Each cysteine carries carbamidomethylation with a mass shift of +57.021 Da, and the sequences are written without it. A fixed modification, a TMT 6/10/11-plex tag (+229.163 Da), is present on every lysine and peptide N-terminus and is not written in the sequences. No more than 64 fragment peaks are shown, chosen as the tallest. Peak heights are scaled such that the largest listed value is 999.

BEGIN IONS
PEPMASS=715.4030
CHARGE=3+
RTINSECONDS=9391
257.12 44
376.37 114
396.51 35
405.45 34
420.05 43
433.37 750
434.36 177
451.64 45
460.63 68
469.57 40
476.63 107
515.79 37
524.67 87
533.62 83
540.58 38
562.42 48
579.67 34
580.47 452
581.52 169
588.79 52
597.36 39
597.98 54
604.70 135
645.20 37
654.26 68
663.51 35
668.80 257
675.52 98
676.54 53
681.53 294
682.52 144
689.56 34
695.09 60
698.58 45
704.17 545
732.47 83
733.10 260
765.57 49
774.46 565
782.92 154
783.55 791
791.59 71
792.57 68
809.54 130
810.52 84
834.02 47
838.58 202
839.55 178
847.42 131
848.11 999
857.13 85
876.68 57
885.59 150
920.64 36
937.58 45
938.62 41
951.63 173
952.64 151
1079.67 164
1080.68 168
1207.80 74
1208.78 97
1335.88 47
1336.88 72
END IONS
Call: QGFLYLQQQQTFGK
Match confidence: 99%
Elemental formula: C94[13C]8H156N22[15N]2O26; Calculated monoisotopic mass: 2143.1832 Da; Precursor error: +1.9 ppm; Share of listed intensity explained: 44%; Bond coverage: 10 of 13; Order not fixed by the main ion series: Q1-L4
Identified fragments:
  433.37 y2+
  580.47 y3+
  681.53 y4+
  668.80 b9++
  838.58 b5+
  434.36 y2+ iso1
  951.63 b6+
  581.52 y3+ iso1
  1079.67 b7+
  782.92 b11++ or y11-H2O++
  682.52 y4+ iso1
  604.70 b8++
  809.54 y5+
  376.37 y1+
  675.52 b4+
  810.52 y5+ iso1
  732.47 b10++
  533.62 y7++
  1207.80 b8+
  791.59 y5-H2O+
  676.54 b4+ iso1
  1335.88 b9+
  937.58 y6+
  469.57 y6++
  597.36 y8++
  540.58 b7++
  920.64 y6-NH3+
  663.51 y4-H2O+
  405.45 y5++

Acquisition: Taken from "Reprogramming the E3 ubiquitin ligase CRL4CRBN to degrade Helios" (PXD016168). The biological source of the sample is Homo sapiens. Sample details: run type: fraction series; strain: Jurkat; material: cells; health: T-cell acute lymphoblastic leukemia cell line; time: 4 hours; tmt channels: vehicle (DMSO) x3, ALV1 1 µM, ALV2 1 µM; fraction: 19. Protein cleavage by trypsin. Spectra were acquired by CID fragmentation; the instrument was Orbitrap Fusion Lumos. Fragment tolerance: 0.5 m/z.